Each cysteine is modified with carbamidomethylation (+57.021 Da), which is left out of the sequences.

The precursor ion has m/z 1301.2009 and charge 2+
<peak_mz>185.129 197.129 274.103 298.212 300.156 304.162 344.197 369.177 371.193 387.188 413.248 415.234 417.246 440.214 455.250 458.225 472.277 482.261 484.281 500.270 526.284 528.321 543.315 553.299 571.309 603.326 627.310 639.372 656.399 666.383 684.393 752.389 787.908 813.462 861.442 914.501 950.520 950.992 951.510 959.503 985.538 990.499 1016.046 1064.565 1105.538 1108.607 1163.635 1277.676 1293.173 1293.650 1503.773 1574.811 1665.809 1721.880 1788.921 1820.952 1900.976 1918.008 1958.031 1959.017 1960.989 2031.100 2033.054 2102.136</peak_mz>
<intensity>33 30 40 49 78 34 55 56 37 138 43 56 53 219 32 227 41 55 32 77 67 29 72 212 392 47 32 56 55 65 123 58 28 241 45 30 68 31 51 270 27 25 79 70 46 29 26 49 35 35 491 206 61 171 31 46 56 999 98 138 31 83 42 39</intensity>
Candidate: LSADLALPVFAPENVNHPLWIER
Chance of being right: 99%
Mass error: +4.7 ppm
Explained intensity: 82%
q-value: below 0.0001
Source protein: Bifunctional polymyxin resistance protein ArnA (arnA, Q7N3Q7)
Protein positions: 48-70
Precursor neutral mass: 2600.387 Da
Residues the ladder does not order: L1-D4, P12-E13, P18-L19, E22-R23
Labelled peaks:
* 304.162 = y2
* 417.246 = y3
* 603.326 = y4
* 813.462 = y6
* 950.520 = y7
* 1064.565 = y8
* 1163.635 = y9
* 1277.676 = y10
* 1503.773 = y12
* 752.389 = y12^2
* 1574.811 = y13
* 787.908 = y13^2
* 1721.880 = y14
* 861.442 = y14^2
* 1820.952 = y15
* 1918.008 = y16
* 959.503 = y16^2
* 2031.100 = y17
* 1016.046 = y17^2
* 2102.136 = y18
* 387.188 = b4
* 500.270 = b5
* 571.309 = b6
* 684.393 = b7
* 1788.921 = b17
* 1900.976 = y16-17
* 950.992 = y16-17^2
* 369.177 = b4-18
* 482.261 = b5-18
* 553.299 = b6-18
* 666.383 = b7-18
* 472.277 = a5
* 543.315 = a6
* 656.399 = a7
* 185.129 = internal LA
* 197.129 = internal PV
* 274.103 = internal SAD
* 298.212 = internal LAL
* 300.156 = internal ADL
* 344.197 = internal PVF
* 371.193 = internal ADLA
* 415.234 = internal PVFA
* 440.214 = internal PENV
* 951.510 = y7+i

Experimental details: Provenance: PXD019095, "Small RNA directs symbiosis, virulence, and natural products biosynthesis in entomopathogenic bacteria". Origin (species): Photorhabdus laumondii. Digest: trypsin. The spectra were recorded on Q Exactive.